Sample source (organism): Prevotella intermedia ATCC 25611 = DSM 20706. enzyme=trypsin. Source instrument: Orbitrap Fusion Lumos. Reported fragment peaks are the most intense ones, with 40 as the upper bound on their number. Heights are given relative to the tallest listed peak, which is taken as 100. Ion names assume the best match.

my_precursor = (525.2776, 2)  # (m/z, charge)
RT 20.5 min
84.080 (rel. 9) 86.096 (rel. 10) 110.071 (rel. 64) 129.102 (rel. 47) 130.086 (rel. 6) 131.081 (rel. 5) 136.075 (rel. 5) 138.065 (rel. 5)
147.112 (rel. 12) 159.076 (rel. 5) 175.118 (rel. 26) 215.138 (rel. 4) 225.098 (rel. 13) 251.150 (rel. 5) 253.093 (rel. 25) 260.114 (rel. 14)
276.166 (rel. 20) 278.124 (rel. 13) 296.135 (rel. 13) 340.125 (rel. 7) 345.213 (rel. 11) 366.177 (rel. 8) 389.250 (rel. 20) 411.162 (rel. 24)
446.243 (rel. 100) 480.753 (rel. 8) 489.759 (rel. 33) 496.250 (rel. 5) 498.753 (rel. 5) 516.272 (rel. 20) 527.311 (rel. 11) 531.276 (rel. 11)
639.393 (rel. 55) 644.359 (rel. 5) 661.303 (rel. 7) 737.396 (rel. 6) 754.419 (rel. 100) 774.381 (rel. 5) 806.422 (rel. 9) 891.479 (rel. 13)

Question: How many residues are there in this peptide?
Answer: The peptide is 9 residues long.

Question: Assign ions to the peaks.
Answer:
175.118,y1 +R
276.166,y2 +T
389.250,y3 +L
639.393,y5 +LH
754.419,y6 +D
891.479,y7 +H
446.243,y7²⁺
489.759,y8²⁺ +S
159.076,b2 +AS
296.135,b3 +H
411.162,b4 +D
661.303,b6 +LH
774.381,b7 +L
737.396,y6-NH3
480.753,y8-H2O²⁺
278.124,b3-H2O
131.081,a2
516.272,prec-H2O²⁺
215.138,internal LT
225.098,internal SH
251.150,internal LH
253.093,internal HD
340.125,internal SHD
366.177,internal HDL
86.096,L/I immonium
110.071,H immonium

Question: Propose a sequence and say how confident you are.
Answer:
* ASHDLHLTR, 0.99

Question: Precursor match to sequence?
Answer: The calculated value is m/z 525.2780, and the resulting error is -0.7 ppm.

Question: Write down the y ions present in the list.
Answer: y1, y2, y3, y5, y6, y7 and y8.

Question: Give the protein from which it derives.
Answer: Elongation factor G (fusA, A0A0S3UJJ2), residues 2 to 10.